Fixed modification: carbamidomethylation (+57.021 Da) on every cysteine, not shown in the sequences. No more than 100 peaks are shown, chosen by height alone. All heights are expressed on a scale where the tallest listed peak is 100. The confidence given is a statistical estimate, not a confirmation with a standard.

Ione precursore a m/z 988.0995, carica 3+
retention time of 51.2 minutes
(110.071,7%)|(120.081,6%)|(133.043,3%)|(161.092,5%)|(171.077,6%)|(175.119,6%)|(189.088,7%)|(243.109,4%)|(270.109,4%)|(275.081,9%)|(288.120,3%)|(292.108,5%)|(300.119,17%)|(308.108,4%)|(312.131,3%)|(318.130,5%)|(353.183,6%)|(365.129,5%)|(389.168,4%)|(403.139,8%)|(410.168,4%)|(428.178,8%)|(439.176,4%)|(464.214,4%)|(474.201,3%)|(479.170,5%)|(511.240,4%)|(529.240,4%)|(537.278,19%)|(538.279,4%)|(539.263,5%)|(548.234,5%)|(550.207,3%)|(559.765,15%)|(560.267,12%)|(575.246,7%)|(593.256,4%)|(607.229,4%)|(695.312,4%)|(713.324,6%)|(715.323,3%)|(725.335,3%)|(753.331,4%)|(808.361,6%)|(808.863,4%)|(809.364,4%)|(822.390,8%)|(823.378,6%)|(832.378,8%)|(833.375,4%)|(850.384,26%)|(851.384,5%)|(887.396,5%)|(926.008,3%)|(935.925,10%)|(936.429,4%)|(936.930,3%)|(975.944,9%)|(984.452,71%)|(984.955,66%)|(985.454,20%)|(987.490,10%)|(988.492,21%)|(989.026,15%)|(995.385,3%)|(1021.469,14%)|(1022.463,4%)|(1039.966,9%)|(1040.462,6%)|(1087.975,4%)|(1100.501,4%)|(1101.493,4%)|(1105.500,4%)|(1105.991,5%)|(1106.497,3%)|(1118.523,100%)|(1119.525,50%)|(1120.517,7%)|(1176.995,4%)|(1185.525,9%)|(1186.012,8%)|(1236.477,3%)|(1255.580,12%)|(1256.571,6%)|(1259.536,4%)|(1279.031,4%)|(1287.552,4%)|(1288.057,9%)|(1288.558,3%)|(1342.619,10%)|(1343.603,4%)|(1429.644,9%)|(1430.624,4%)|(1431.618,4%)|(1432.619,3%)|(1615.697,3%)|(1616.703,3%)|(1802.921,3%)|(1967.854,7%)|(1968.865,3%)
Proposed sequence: TSEAGFCNQPPSAWSSHPPTGNDQAYR
Conf.: near certain, 99%
Modified residues: only the fixed ones
Chemical formula: C126H180N38O44S
Calculated mass: 2961.2736 Da
Cleavages seen: 17 of 26
Source protein: Junctional cadherin 5-associated protein (JCAD, Q9P266)
Observed mass: 2961.277 Da
Annotated peaks: 175.119 y1; 537.278 y4; 823.378 y7; 1021.469 y9; 511.240 y9^2+; 1118.523 y10; 559.765 y10^2+; 1255.580 y11; 1342.619 y12; 1429.644 y13; 715.323 y13^2+; 1615.697 y14; 808.361 y14^2+; 887.396 y16^2+; 935.925 y17^2+; 984.452 y18^2+; 1105.500 y20^2+; 1185.525 y21^2+; 1287.552 y23^2+; 189.088 b2; 318.130 b3; 389.168 b4; 593.256 b6; 995.385 b9; 1100.501 y10-H2O; 975.944 y18-NH3^2+; 1039.966 y19-NH3^2+; 1176.995 y21-NH3^2+; 1279.031 y23-NH3^2+; 171.077 b2-H2O; 300.119 b3-H2O; 428.178 b5-H2O; 575.246 b6-H2O; 161.092 a2; 243.109 internal-NQ; 270.109 internal-SEA-H2O; 275.081 internal-CN; 288.120 internal-SEA; 308.108 internal-FC; 312.131 internal-SSH; 353.183 internal-PPSA; 365.129 internal-GFC; 403.139 internal-CNQ; 479.170 internal-GFCN; 529.240 internal-PSAWS; 539.263 internal-PPSAW; 550.207 internal-FCNQ; 110.071 imm. H; 120.081 imm. F; 133.043 imm. C(cam); 538.279 y4 iso1; 560.267 y10^2+ iso1; 808.863 y14^2+ iso1; 809.364 y14^2+ iso2; 936.429 y17^2+ iso1; 936.930 y17^2+ iso2; 984.955 y18^2+ iso1; 985.454 y18^2+ iso2; 1040.462 y19-NH3^2+ iso1; 1119.525 y10 iso1; 1288.057 y23^2+ iso1; 1288.558 y23^2+ iso2; 1616.703 y14 iso1

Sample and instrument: Organism: Homo sapiens. Conditions of this sample: clinical group: histologically normal; time: adult; material: testis; extract: basic reversed-phase peptide fractionation; method: basic reversed-phase fractionation, LTQ Orbitrap Elite; fraction: 06. Digestion enzyme: trypsin. The technique used to fragment the peptides was HCD.